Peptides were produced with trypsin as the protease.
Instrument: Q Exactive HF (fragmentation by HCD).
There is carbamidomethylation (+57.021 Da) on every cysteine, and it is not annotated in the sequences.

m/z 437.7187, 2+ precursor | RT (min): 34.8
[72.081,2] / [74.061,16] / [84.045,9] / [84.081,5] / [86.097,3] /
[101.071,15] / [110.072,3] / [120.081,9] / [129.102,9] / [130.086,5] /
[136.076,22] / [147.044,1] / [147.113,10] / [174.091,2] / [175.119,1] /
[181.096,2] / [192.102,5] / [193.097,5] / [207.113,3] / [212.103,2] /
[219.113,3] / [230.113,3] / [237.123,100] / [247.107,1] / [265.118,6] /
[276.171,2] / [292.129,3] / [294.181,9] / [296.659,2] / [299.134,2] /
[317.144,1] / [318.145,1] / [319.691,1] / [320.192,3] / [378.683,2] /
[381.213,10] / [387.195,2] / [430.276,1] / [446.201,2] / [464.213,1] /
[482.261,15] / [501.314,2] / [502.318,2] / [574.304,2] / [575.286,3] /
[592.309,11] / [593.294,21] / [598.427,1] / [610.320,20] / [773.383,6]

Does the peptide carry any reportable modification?
No modifications to list.

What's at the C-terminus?
That is lysine (K).

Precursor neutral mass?
(m/z − 1.00728) × 2 = 873.423 Da.

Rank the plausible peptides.
TYQTSFK (high, 99%)

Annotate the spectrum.
| m/z | ion |
|---|---|
| 147.113 | y(1) |
| 294.181 | y(2) |
| 381.213 | y(3) |
| 482.261 | y(4) |
| 610.320 | y(5) |
| 773.383 | y(6) |
| 387.195 | y(6)²⁺ |
| 265.118 | b(2) |
| 129.102 | y(1)-H2O |
| 130.086 | y(1)-NH3 |
| 276.171 | y(2)-H2O |
| 592.309 | y(5)-H2O |
| 593.294 | y(5)-NH3 |
| 296.659 | y(5)-H2O²⁺ |
| 378.683 | y(6)-NH3²⁺ |
| 247.107 | b(2)-H2O |
| 74.061 | a(1) |
| 237.123 | a(2) |
| 212.103 | int(QT-H2O) |
| 230.113 | int(QT) |
| 292.129 | int(YQ) |
| 299.134 | int(QTS-H2O) |
| 317.144 | int(QTS) |
| 464.213 | int(QTSF) |
| 84.045 | imm Q-NH3 |
| 84.081 | imm K-NH3 |
| 101.071 | imm Q |
| 120.081 | imm F |
| 136.076 | imm Y |

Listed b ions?
b2.

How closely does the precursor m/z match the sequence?
Using the theoretical m/z of 437.7189, one obtains an error of -0.4 ppm.

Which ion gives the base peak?
m/z 237.123 is due to a(2), that is, the first 2 residues (TY), charge 1+, minus CO.

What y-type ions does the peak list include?
y1, y2, y3, y4, y5 and y6.